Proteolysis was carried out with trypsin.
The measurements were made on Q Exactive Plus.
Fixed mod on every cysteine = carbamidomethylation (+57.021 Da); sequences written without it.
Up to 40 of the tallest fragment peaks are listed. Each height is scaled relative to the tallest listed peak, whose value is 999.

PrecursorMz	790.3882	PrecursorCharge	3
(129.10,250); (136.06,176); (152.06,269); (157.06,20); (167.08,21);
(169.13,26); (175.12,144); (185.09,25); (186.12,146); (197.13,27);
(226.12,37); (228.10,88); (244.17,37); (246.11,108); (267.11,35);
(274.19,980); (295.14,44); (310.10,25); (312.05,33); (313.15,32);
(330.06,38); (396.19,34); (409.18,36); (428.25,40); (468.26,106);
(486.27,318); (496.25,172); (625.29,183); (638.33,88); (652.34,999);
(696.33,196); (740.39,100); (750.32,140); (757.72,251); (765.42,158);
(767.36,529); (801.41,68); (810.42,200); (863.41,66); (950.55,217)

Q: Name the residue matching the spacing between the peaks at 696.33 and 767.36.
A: The distance between the peaks is 71.03, which fits the residue mass of alanine (A), 71.04.

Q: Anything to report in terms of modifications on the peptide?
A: Yes, specifically phosphorylation on S18.

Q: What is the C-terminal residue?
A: Arginine (R)

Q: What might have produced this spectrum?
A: SSALHEAAPSQLEGKLPS[Phospho]PDVR (prob. 0.99)

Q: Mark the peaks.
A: 157.06 = b2-H2O, 167.08 = internal-PS-H2O, 175.12 = y1, 185.09 = internal-PS, 186.12 = internal-GK, 228.10 = b3-H2O, 246.11 = b3, 267.11 = internal-HE, 274.19 = y2, 313.15 = b6++, 409.18 = internal-HEAA, 428.25 = internal-LEGK, 468.26 = y4-H2O, 486.27 = y4, 496.25 = b5, 625.29 = b6, 652.34 = y6-H3PO4, 696.33 = b7, 750.32 = y6, 757.72 = prec-H3PO4+++, 765.42 = y7-H3PO4, 767.36 = b8, 801.41 = b16-H2O++, 810.42 = b16++, 863.41 = y7, 950.55 = y9-H3PO4

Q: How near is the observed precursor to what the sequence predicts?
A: With a calculated m/z of 790.3881, the error comes to +0.2 ppm.

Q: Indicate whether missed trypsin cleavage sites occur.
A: The sequence shows 1: after K15.

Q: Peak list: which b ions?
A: b3, b5, b6, b7, b8 and b16.